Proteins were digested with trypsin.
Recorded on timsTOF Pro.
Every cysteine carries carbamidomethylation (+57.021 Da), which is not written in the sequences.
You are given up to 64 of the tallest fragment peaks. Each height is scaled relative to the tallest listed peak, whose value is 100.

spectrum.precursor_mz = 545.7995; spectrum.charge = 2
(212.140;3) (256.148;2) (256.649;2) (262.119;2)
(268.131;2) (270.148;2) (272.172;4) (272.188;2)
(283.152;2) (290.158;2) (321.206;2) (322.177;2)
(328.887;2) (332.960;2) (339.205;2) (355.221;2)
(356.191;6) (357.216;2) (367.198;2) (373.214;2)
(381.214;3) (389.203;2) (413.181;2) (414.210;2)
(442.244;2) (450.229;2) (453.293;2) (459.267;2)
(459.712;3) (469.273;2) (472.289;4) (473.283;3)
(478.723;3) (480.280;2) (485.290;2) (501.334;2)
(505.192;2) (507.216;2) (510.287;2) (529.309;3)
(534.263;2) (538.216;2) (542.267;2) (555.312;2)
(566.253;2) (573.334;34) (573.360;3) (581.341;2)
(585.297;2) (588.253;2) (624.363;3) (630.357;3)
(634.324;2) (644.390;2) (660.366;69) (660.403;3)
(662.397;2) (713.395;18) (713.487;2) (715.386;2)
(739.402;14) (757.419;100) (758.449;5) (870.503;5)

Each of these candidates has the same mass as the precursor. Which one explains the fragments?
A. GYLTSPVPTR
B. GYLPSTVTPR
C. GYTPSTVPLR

It's B: GYLPSTVTPR. How many b and y ions match? 4 for A, 6 for B and 1 for C.

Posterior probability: 99%
Annotated peaks:
- 272.172: y2
- 322.177: y6-NH3++
- 356.191: y3-NH3
- 389.203: internal STVT
- 472.289: y4
- 573.334: y5
- 660.366: y6
- 739.402: y7-H2O
- 757.419: y7
- 870.503: y8